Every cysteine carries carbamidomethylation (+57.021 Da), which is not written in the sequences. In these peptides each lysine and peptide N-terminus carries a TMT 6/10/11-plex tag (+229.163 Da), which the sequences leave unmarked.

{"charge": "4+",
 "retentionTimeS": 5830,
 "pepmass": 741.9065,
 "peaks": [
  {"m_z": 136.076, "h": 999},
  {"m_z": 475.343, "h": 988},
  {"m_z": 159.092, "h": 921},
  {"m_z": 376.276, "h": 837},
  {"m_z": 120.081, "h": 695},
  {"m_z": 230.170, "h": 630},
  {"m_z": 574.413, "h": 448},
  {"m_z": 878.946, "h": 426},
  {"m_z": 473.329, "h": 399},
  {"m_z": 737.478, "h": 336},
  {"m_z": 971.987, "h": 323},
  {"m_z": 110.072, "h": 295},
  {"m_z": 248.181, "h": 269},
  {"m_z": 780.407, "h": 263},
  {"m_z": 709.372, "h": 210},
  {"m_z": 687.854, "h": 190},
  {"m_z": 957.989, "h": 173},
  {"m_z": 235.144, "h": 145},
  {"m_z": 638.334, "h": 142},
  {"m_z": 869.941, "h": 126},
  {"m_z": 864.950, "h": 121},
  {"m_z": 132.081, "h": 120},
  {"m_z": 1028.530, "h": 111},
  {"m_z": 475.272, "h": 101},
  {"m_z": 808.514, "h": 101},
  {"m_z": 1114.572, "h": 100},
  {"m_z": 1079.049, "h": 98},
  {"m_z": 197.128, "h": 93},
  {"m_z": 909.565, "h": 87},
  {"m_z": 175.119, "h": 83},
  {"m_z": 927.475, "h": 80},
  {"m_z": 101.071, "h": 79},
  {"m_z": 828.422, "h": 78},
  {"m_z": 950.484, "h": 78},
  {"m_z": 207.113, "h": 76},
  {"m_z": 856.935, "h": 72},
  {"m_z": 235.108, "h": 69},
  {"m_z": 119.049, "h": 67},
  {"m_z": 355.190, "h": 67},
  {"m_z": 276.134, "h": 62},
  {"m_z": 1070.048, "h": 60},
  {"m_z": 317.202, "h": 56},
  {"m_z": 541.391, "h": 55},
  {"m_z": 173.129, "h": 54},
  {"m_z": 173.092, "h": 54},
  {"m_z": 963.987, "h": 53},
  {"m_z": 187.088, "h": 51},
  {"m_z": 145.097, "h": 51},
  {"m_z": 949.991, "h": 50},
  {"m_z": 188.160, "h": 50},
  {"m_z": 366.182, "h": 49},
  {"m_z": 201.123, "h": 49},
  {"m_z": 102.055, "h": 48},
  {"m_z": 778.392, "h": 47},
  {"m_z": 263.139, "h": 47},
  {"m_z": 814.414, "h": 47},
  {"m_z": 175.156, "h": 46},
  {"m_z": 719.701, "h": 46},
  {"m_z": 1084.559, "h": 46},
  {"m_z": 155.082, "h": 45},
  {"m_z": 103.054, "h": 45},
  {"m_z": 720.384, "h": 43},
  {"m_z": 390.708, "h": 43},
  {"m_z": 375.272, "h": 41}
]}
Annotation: 376.276 -> y1+, 475.343 -> y2+, 574.413 -> y3+, 737.478 -> y4+, 808.514 -> y5+, 909.565 -> y6+, 317.202 -> b1+, 475.272 -> b3+, 638.334 -> b4+, 709.372 -> b5+, 780.407 -> b6+, 927.475 -> b7+, 687.854 -> b10++, 828.422 -> b13++, 878.946 -> b14++, 971.987 -> b15++, 1028.530 -> b16++, 1079.049 -> b17++, 1114.572 -> b18++, 869.941 -> b14-H2O++, 1070.048 -> b17-H2O++, 145.097 -> TA-CO internal, 155.082 -> TA-H2O internal, 173.092 -> TA internal, 207.113 -> AY-CO internal, 235.108 -> AY internal, 235.144 -> YV-CO internal, 263.139 -> YV internal, 276.134 -> FQ internal, 101.071 -> immonium Q, 120.081 -> immonium F, 136.076 -> immonium Y, 159.092 -> immonium W, 230.170 -> intact tag
Top candidate: SSAYAAFQYRPPSTWLTAYVVK - 99%
Precursor mass error: +0.6 ppm; Share of listed intensity explained: 77%; Bond coverage: 16 of 21; Observed mass: 2963.597 Da; Order not shown by the fragments: S2-A3, Q8-R10, P11-S13

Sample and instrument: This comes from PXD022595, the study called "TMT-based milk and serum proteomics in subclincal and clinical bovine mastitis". The sample material stems from Bos taurus. Sample details: material: serum. Enzyme: trypsin. The instrument used was Q Exactive.